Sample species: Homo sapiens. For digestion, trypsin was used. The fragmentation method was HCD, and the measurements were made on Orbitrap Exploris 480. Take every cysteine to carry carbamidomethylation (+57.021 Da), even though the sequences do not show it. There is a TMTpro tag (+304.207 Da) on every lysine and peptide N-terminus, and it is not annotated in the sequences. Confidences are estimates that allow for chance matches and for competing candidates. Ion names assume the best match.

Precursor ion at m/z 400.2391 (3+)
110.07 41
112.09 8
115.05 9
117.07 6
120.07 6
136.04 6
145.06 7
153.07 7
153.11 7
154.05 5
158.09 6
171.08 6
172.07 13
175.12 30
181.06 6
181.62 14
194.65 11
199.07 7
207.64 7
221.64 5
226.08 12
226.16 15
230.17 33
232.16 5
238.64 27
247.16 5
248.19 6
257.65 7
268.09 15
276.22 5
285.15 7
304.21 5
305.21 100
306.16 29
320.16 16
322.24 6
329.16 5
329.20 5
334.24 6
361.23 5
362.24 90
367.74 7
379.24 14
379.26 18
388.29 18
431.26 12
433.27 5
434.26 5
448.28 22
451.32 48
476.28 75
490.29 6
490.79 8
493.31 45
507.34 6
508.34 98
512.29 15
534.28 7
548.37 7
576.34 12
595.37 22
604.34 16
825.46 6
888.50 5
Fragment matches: [(451.32, "y1 +K"), (226.16, "y1++"), (595.37, "y3 +GS"), (362.24, "b1 +G"), (476.28, "b3 +GG"), (604.34, "b4 +Q"), (334.24, "a1"), (448.28, "a3"), (576.34, "a4"), (305.21, "intact tag")]
Proposed peptides: {"GGGQGSK": "medium"}
Precursor neutral mass: 1197.695 Da